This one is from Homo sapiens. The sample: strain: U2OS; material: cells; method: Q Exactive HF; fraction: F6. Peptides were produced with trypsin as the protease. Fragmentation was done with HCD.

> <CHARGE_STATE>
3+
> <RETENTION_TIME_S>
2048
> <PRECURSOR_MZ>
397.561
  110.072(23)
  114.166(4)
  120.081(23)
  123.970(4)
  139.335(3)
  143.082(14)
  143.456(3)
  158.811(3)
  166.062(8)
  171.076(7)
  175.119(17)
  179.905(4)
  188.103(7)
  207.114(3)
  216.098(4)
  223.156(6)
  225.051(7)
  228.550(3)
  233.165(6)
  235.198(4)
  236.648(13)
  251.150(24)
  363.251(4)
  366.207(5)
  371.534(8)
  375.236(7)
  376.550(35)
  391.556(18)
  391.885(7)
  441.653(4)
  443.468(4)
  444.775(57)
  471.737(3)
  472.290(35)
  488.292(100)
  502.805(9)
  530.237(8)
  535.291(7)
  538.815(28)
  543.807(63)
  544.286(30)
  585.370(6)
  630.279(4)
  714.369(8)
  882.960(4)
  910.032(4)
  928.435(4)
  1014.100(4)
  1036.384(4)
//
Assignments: [(175.119, "y1"), (375.236, "y3"), (472.290, "y4"), (236.648, "y4^2+"), (585.370, "y5"), (444.775, "y7^2+"), (488.292, "y8^2+"), (538.815, "y9^2+"), (216.098, "b2"), (188.103, "a2"), (391.556, "precursor-18^3+"), (391.885, "precursor-17^3+"), (120.081, "imm. F")]
Possible identities:
1. NTSFRLPSLR (0.99)
Elemental formula: C52H87N17O15
Matched intensity: 49%
Backbone bonds with an ion: 7 of 9
Protein's organism: Homo sapiens
Neutral mass: 1189.661 Da